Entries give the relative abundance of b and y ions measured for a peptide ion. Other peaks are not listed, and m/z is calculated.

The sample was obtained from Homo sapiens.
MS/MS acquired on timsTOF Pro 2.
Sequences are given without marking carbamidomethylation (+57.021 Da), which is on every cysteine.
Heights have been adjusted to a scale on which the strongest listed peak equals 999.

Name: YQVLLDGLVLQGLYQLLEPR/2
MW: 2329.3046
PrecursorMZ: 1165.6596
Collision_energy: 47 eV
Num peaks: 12
272.172 244 y2
401.214 962 y3
504.282 621 b4
732.393 609 b6
755.441 500 y6
789.414 158 b7
902.498 999 b8
918.504 634 y7
1001.567 634 b9
1088.610 695 y9
1329.753 244 y11
1598.927 585 y14

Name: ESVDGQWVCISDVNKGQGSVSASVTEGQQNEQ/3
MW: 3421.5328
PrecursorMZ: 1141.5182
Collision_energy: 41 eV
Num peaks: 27
390.162 535 y3
518.221 999 y4
616.257 547 b6
703.301 155 y6
802.337 511 b7
859.396 285 b15 2+
901.405 143 b8
933.391 285 y8
974.454 619 y19 2+
1023.963 297 b19 2+
1032.459 511 y9
1061.436 321 b9
1073.497 285 b20 2+
1081.501 250 y21 2+
1117.013 428 b21 2+
1119.491 143 y10
1125.017 321 y22 2+
1152.532 833 b22 2+
1174.520 131 b10
1190.528 309 y11
1245.582 297 b24 2+
1261.575 380 y24 2+
1277.560 476 y12
1360.627 488 b26 2+
1376.629 119 y13
1517.196 380 b29 2+
1638.739 285 b31 2+

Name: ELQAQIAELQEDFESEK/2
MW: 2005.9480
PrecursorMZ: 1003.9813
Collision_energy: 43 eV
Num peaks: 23
276.155 558 y2
363.187 364 y3
371.193 527 b3
442.230 612 b4
492.230 395 y4
570.288 999 b5
639.298 457 y5
683.372 906 b6
754.325 310 y6
754.409 279 b7
883.368 651 y7
883.452 263 b8
996.536 349 b9
1011.427 410 y8
1124.511 581 y9
1124.595 372 b10
1253.553 325 y10
1253.637 318 b11
1324.590 627 y11
1368.664 194 b12
1437.674 77 y12
1565.733 93 y13
1636.770 271 y14

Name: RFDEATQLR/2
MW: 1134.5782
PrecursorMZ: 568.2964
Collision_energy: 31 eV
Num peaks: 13
288.203 716 y2
304.177 419 b2
416.262 904 y3
419.204 891 b3
548.246 932 b4
588.346 594 y5
619.283 783 b5
717.389 702 y6
720.331 932 b6
832.416 310 y7
848.390 999 b7
961.474 486 b8
979.484 297 y8

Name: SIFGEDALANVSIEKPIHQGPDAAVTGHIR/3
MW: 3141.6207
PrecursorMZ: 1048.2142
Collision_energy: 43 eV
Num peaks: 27
348.192 999 b3
518.780 894 y10 2+
547.291 673 y11 2+
583.331 242 y5
649.283 505 b6
679.850 915 y13 2+
682.399 242 y6
720.320 105 b7
784.918 221 y15 2+
824.474 242 y8
833.404 778 b8
904.441 273 b9
970.029 105 y18 2+
1013.545 410 y19 2+
1025.534 768 b19 2+
1036.553 221 y10
1063.079 315 y20 2+
1093.575 105 y11
1117.552 105 b11
1120.101 515 y21 2+
1155.619 105 y22 2+
1160.084 242 b22 2+
1212.161 599 y23 2+
1247.680 379 y24 2+
1305.193 515 y25 2+
1446.711 105 b14
1471.760 400 y28 2+

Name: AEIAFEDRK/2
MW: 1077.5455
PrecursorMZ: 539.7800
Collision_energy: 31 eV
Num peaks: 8
303.214 999 y2
314.171 255 b3
385.208 245 b4
418.241 428 y3
547.283 408 y4
694.352 693 y5
765.389 591 y6
878.473 683 y7

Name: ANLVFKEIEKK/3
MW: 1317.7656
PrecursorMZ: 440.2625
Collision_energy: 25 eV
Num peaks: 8
387.740 298 y6 2+
398.240 128 b4
461.274 999 y7 2+
517.334 128 y4
567.350 425 y9 2+
646.377 478 y5
921.540 106 y7
1020.609 404 y8